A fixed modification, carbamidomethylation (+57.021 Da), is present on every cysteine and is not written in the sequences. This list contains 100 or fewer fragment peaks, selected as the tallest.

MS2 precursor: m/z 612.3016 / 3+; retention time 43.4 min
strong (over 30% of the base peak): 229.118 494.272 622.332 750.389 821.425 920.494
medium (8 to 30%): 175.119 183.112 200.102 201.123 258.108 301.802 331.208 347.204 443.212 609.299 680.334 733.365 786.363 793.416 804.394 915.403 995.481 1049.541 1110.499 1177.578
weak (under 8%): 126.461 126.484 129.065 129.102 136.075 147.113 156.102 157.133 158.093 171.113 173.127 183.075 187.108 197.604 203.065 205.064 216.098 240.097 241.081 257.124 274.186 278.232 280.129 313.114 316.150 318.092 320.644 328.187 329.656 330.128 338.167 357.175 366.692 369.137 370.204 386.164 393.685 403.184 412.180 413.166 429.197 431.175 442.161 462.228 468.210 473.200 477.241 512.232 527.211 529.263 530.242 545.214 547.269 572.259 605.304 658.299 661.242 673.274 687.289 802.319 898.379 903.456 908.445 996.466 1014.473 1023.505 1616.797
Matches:
1) IDVDSQQEVAQQYGVR | 99%
Modified residues: none
Mass error: -1.5 ppm
Explained intensity: 65%
Bond coverage: 14 of 15
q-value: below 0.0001
Protein: Thioredoxin domain-containing protein (SMACR_01288, A0A8S9A085)
Residues: 24-39
Organism: Sordaria macrospora
Measured neutral mass: 1833.883 Da
Order taken from the database: I1-D2
Annotation:
| m/z | ion |
|---|---|
| 136.075 | immonium Y |
| 158.093 | y1-NH3 |
| 171.113 | int(VA) |
| 175.119 | y1 |
| 200.102 | int(AQ) |
| 201.123 | a2 |
| 203.065 | int(DS) |
| 216.098 | int(SQ) |
| 229.118 | b2 |
| 240.097 | int(QE-H2O) |
| 257.124 | int(QQ) |
| 258.108 | int(QE) |
| 274.186 | y2 |
| 328.187 | b3 |
| 330.128 | int(DVD) |
| 331.208 | y3 |
| 357.175 | int(QEV) |
| 386.164 | int(QQE) |
| 443.212 | b4 |
| 473.200 | int(SQQE) |
| 477.241 | y4-NH3 |
| 494.272 | y4 |
| 512.232 | b5-H2O |
| 530.242 | b5 |
| 605.304 | y5-NH3 |
| 622.332 | y5 |
| 658.299 | b6 |
| 733.365 | y6-NH3 |
| 750.389 | y6 |
| 786.363 | b7 |
| 804.394 | y7-NH3 |
| 821.425 | y7 |
| 898.379 | b8-NH3 |
| 915.403 | b8 |
| 920.494 | y8 |
| 996.466 | b9-H2O |
| 1014.473 | b9 |
| 1049.541 | y9 |

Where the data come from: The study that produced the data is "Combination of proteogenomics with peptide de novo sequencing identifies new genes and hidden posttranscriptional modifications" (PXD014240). The sample comes from Sordaria macrospora. The sample: strain: R19027 (wild type); genotype: wild type; genome: PRJNA391581; material: mycelium; time: 7 days; medium: BMM liquid medium; method: trypsin digestion, pH 8. Digestion was done with trypsin.